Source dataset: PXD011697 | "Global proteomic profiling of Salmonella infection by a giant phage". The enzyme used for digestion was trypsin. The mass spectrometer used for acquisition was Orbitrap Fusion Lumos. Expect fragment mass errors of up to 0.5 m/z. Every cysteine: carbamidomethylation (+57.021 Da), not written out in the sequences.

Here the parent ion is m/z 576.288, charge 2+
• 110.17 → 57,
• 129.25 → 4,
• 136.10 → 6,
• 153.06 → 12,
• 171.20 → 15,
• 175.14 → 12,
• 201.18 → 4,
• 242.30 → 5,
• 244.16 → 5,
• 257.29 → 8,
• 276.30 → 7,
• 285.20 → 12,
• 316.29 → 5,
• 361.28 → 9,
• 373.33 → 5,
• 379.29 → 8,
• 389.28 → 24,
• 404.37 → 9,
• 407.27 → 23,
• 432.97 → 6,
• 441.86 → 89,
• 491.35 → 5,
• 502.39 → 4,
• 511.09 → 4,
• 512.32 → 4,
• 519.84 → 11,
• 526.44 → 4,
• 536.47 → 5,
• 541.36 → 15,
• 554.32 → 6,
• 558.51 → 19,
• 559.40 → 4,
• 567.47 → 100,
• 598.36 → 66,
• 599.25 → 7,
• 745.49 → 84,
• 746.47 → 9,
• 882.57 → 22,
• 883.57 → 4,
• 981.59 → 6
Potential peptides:
1. [Acetyl]-AGVHFGHQTR, probability 75%
Peak labels: {"immonium H": 110.17, "b2-H2O+": 153.06, "b2+": 171.20, "y1+": 175.14, "a3+": 242.30, "y2+": 276.30, "y6++": 373.33, "a4+": 379.29, "b4-H2O+": 389.28, "y3+": 404.37, "b4+": 407.27, "y7-H2O++": 432.97, "y7++": 441.86, "y8++": 491.35, "y9++": 519.84, "a5+": 526.44, "b5-H2O+": 536.47, "y4+": 541.36, "b5+": 554.32, "precursor-H2O++": 567.47, "y5+": 598.36, "y5+ 13C": 599.25, "y6+": 745.49, "y6+ 13C": 746.47, "y7+": 882.57, "y7+ 13C": 883.57, "y8+": 981.59}